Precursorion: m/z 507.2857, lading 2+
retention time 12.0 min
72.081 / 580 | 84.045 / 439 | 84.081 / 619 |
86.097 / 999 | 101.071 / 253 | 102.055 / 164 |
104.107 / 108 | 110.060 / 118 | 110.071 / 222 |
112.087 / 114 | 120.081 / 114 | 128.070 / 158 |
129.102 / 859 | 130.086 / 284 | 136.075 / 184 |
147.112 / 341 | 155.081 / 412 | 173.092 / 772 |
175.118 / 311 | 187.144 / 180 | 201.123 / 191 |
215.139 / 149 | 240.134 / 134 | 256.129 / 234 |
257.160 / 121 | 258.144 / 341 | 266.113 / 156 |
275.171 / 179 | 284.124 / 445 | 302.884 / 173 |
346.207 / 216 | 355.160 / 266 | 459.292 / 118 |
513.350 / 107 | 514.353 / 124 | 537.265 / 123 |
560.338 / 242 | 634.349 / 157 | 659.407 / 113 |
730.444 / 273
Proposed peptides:
* [+26.0157]-EQAVTLAQK, good, 90%
Cleavages seen: 7 of 8
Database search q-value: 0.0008
Organism: Mus musculus
Order not fixed by the main ion series: E1-Q2
Explained peaks:
72.081 / 580 immonium V | 84.045 / 439 immonium E-H2O | 84.081 / 619 immonium K-NH3 |
86.097 / 999 immonium L/I | 101.071 / 253 immonium Q | 102.055 / 164 immonium E |
104.107 / 108 ? | 110.060 / 118 ? | 110.071 / 222 ? |
112.087 / 114 ? | 120.081 / 114 ? | 128.070 / 158 a1 |
129.102 / 859 y1-H2O | 130.086 / 284 y1-NH3 | 136.075 / 184 ? |
147.112 / 341 y1 | 155.081 / 412 ? | 173.092 / 772 ? |
175.118 / 311 ? | 187.144 / 180 internal TL-CO | 201.123 / 191 internal VT |
215.139 / 149 internal TL | 240.134 / 134 ? | 256.129 / 234 a2 |
257.160 / 121 y2-H2O | 258.144 / 341 y2-NH3 | 266.113 / 156 b2-H2O |
275.171 / 179 y2 | 284.124 / 445 b2 | 302.884 / 173 ? |
346.207 / 216 y3 | 355.160 / 266 b3 | 459.292 / 118 y4 |
513.350 / 107 ? | 514.353 / 124 ? | 537.265 / 123 b5-H2O |
560.338 / 242 y5 | 634.349 / 157 ? | 659.407 / 113 y6 |
730.444 / 273 y7

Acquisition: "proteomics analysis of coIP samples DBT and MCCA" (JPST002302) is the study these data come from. Species of origin: Mus musculus. Sample details: genotype: wild type; treatment: IgG control pull-down. Proteins were cut into peptides with trypsin. Recorded with HCD fragmentation (instrument: Q Exactive).